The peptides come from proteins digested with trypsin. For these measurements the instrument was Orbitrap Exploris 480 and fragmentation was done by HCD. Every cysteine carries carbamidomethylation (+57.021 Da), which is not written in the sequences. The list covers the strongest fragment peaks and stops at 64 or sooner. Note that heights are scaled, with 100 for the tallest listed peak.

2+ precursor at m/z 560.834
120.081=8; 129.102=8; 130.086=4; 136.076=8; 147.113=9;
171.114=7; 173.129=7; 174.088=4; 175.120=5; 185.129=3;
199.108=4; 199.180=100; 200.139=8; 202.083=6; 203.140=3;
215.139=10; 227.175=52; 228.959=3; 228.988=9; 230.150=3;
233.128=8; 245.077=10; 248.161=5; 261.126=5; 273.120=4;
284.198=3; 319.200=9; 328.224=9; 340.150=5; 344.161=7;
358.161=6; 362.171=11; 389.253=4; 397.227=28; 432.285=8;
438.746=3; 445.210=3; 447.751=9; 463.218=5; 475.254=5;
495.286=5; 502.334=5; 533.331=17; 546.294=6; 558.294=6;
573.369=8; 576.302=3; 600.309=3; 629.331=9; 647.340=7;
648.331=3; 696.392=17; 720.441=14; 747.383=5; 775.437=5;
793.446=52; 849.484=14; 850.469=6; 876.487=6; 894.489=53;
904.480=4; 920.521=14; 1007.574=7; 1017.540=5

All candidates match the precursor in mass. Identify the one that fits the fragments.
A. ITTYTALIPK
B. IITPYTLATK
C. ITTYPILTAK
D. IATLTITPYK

B; IITPYTLATK. Matched b and y ions stand at 3 for A, 13 for B, 6 for C and 3 for D.

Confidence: 99%
Fragment annotation: {"199.180": "a2", "894.489": "y8", "227.175": "b2", "793.446": "y7", "397.227": "y7^2", "696.392": "y6", "533.331": "y5", "362.171": "TPY internal", "215.139": "IT internal", "447.751": "y8^2", "147.113": "y1", "328.224": "b3", "319.200": "y3", "129.102": "y1-H2O", "233.128": "PY-CO internal", "136.076": "Y immonium", "432.285": "y4", "171.114": "TP-CO internal", "647.340": "PYTLAT internal", "344.161": "TPY-H2O internal", "1007.574": "y9", "876.487": "y8-H2O", "546.294": "PYTLA internal", "475.254": "ITPY internal", "495.286": "y9-H2O^2", "463.218": "TPYT internal", "248.161": "y2", "261.126": "PY internal", "775.437": "y7-H2O", "199.108": "TP internal", "130.086": "y1-NH3", "185.129": "LA internal", "438.746": "y8-H2O^2", "230.150": "y2-H2O"}
Probable second peptide in the scan: NSAEFAITIR/2 at m/z 561.30, with y1 175.120, b2 202.083, b3 273.120, y3 389.253, y4 502.334, y5 573.369, y6 720.441, y7 849.484, y8 920.521